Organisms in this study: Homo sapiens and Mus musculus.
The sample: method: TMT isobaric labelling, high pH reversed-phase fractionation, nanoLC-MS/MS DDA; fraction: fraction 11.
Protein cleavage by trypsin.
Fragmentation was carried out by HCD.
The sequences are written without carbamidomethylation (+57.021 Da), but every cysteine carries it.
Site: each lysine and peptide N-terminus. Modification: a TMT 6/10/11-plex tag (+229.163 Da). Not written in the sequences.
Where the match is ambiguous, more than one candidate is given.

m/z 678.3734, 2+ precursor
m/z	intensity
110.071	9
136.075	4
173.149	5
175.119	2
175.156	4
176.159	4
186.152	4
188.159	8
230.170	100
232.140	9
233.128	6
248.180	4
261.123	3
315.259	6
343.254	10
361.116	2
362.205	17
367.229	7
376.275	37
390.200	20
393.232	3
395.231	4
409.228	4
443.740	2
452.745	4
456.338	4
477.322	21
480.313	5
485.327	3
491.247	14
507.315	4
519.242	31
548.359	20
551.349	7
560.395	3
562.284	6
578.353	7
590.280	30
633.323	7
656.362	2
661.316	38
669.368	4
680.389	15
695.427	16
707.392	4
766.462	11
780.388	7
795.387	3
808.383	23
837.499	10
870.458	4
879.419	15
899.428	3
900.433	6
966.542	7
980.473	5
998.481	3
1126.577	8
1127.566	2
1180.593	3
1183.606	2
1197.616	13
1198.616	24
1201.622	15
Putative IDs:
  CEAAFATK (0.99)
PTMs: only the fixed ones
Chemical formula: C54[13C]8H100N12[15N]2O17S
Precursor error: +0.1 ppm
Bonds covered: 7 of 7
Residues the ladder does not order: none
Matched peaks: 376.275 = y1 | 477.322 = y2 | 548.359 = y3 | 695.427 = y4 | 766.462 = y5 | 837.499 = y6 | 966.542 = y7 | 390.200 = b1 | 519.242 = b2 | 590.280 = b3 | 661.316 = b4 | 808.383 = b5 | 879.419 = b6 | 980.473 = b7 | 362.205 = a1 | 491.247 = a2 | 562.284 = a3 | 633.323 = a4 | 780.388 = a5 | 669.368 = p-H2O(2+) | 230.170 = tag ion